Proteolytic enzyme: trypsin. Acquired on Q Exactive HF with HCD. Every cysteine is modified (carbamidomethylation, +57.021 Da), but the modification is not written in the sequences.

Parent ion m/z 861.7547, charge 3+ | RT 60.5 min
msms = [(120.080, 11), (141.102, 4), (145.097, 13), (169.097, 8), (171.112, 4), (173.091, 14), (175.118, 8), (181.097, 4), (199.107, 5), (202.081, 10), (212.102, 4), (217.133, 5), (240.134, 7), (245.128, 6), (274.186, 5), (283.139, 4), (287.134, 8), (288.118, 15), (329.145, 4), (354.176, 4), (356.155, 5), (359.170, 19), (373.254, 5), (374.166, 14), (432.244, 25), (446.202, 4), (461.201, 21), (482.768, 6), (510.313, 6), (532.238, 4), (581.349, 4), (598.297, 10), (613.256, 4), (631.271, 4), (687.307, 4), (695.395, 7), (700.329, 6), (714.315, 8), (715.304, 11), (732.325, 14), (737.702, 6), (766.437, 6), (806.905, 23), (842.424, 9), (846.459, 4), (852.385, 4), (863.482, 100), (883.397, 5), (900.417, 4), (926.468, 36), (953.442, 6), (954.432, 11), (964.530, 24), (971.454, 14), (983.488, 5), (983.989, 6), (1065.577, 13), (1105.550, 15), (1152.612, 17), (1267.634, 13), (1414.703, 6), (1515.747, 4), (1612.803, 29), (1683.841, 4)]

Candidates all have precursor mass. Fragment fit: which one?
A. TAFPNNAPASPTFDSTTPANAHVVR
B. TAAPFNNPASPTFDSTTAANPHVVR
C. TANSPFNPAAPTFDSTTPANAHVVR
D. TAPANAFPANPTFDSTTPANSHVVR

Option: C; peptide: TANSPFNPAAPTFDSTTPANAHVVR. A count of matched b and y ions gives 20 for A, 17 for B, 29 for C and 5 for D.

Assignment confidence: high
Explained peaks:
m/z 120.08: imm F
m/z 141.10: int PA-CO
m/z 145.10: a2
m/z 169.10: int PA
m/z 171.11: int PT-CO
m/z 173.09: b2
m/z 175.12: y1
m/z 181.10: int PT-H2O
m/z 199.11: int PT
m/z 202.08: int NS
m/z 212.10: int NP
m/z 217.13: int PF-CO
m/z 240.13: int PAA
m/z 245.13: int PF
m/z 274.19: y2
m/z 283.14: int NPA
m/z 287.13: b3
m/z 354.18: int NPAA
m/z 356.16: b4-H2O
m/z 359.17: int PFN
m/z 373.25: y3
m/z 374.17: b4
m/z 432.24: y8^2+
m/z 446.20: int NSPF
m/z 461.20: int PTFD
m/z 482.77: y9^2+
m/z 510.31: y4
m/z 581.35: y5
m/z 598.30: int PFNPAA
m/z 695.40: y6
m/z 714.32: b7-H2O
m/z 715.30: b7-NH3
m/z 732.33: b7
m/z 766.44: y7
m/z 806.91: y15^2+
m/z 842.42: y16^2+
m/z 846.46: y8-NH3
m/z 863.48: y8
m/z 883.40: b9-NH3
m/z 900.42: b9
m/z 926.47: y18^2+
m/z 953.44: b10-H2O
m/z 954.43: b10-NH3
m/z 964.53: y9
m/z 971.45: b10
m/z 983.49: y19^2+
m/z 983.99: y19^2+ isotope
m/z 1065.58: y10
m/z 1105.55: y21^2+
m/z 1152.61: y11
m/z 1267.63: y12
m/z 1414.70: y13
m/z 1515.75: y14
m/z 1612.80: y15
m/z 1683.84: y16